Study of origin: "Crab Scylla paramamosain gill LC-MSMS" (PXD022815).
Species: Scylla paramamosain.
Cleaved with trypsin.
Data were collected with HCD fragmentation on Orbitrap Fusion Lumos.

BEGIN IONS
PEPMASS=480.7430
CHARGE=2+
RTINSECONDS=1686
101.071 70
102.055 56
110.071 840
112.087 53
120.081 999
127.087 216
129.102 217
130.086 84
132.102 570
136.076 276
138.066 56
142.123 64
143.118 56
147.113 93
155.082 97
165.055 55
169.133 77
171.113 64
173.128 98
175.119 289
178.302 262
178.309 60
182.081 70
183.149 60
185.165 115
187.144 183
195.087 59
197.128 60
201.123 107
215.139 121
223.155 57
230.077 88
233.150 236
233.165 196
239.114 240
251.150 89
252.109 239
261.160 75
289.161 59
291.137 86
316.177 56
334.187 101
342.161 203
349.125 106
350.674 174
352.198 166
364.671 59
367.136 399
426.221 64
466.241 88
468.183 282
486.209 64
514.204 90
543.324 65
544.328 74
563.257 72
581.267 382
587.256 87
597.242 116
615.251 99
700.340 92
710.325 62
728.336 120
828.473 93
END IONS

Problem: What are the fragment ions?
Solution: 120.081: immonium F, 110.071: immonium H, 132.102: y1+, 367.136: int. HND, 581.267: b5+, 468.183: int. THND, 239.114: int. TH, 252.109: int. HN, 233.150: y2+, 187.144: a2+, 352.198: b3+, 215.139: b2+, 728.336: b6+, 334.187: b3-H2O+, 700.340: a6+, 514.204: int. HNDF, 466.241: b4+, 230.077: int. ND, 291.137: b5++, 563.257: b5-H2O+, 710.325: b6-H2O+, 197.128: b2-H2O+, 364.671: b6++

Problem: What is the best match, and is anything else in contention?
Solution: LTHNDFTL
Confidence: 0.99
Also possible: none found